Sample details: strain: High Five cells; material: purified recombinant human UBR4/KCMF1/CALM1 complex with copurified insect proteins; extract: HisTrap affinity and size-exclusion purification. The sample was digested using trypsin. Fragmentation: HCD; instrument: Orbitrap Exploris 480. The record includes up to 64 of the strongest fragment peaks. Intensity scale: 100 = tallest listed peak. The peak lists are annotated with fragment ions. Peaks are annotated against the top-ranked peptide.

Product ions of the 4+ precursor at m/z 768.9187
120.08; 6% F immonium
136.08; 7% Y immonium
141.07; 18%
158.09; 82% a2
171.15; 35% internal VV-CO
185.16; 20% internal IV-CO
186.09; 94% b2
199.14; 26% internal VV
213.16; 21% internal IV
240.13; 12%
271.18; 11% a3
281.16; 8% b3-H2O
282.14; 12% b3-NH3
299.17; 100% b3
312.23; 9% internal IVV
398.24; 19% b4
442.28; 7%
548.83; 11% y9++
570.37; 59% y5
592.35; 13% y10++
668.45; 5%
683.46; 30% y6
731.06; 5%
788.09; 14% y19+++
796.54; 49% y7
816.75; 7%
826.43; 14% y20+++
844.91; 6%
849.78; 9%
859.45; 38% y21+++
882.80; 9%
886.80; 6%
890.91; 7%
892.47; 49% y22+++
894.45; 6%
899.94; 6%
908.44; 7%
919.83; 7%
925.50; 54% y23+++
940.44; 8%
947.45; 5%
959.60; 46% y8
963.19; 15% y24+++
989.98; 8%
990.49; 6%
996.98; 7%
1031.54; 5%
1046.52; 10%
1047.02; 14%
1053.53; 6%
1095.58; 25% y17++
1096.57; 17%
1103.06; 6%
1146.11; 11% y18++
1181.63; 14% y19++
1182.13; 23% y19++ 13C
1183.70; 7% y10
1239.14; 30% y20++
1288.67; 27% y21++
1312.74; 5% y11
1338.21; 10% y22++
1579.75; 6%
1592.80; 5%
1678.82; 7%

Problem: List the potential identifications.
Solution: NAIVVVDATPFRQWYESHYLLPLGRK (0.99)

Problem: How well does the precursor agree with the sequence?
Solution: Expected m/z 768.9159; deviation +3.6 ppm.

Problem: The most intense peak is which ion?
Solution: The peak at m/z 299.17 is b3: the first 3 residues (NAI), charge 1+.